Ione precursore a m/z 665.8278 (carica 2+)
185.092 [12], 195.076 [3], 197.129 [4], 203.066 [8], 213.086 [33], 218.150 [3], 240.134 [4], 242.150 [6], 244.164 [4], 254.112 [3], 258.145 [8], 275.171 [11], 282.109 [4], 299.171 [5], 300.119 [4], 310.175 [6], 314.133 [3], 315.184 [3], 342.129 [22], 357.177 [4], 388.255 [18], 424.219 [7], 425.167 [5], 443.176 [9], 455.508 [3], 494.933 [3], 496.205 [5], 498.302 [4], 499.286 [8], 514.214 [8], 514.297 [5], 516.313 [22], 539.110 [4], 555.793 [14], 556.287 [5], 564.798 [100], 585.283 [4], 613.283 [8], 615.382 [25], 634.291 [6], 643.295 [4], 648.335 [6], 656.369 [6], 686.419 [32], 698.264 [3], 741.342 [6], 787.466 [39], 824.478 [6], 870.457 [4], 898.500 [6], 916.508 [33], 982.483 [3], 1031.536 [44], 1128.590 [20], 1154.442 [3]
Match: DSPDETAVQLQK
Confidence: 0.99
Other candidates: n/a
Mods: none; Calculated monoisotopic mass: 1329.6412 Da; Explained intensity: 81%; Bonds covered: 9 of 11; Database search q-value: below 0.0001; Protein: P/Homo B domain-containing protein (CTHT_0073410, G0SHU5); Position in protein: 128-139; Species: Chaetomium thermophilum; Stretches of unproven order: D1-S2, Q11-K12
Interpreted peaks:
- 275.171: y2
- 388.255: y3
- 516.313: y4
- 615.382: y5
- 686.419: y6
- 787.466: y7
- 916.508: y8
- 1031.536: y9
- 1128.590: y10
- 564.798: y10++
- 203.066: b2
- 300.119: b3
- 258.145: y2-NH3
- 498.302: y4-H2O
- 499.286: y4-NH3
- 898.500: y8-H2O
- 555.793: y10-H2O++
- 556.287: y10-NH3++
- 282.109: b3-H2O
- 698.264: b7-H2O
- 185.092: int(SP)
- 213.086: int(PD)
- 242.150: int(QL)
- 299.171: int(AVQ)
- 342.129: int(PDE)
- 443.176: int(PDET)
- 514.214: int(PDETA)
- 613.283: int(PDETAV)

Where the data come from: The sample was obtained from Thermochaetoides thermophila. Conditions of this sample: material: purified mitochondrial complex I. The digestion used trypsin. Fragmentation: HCD; instrument: Orbitrap Fusion Lumos.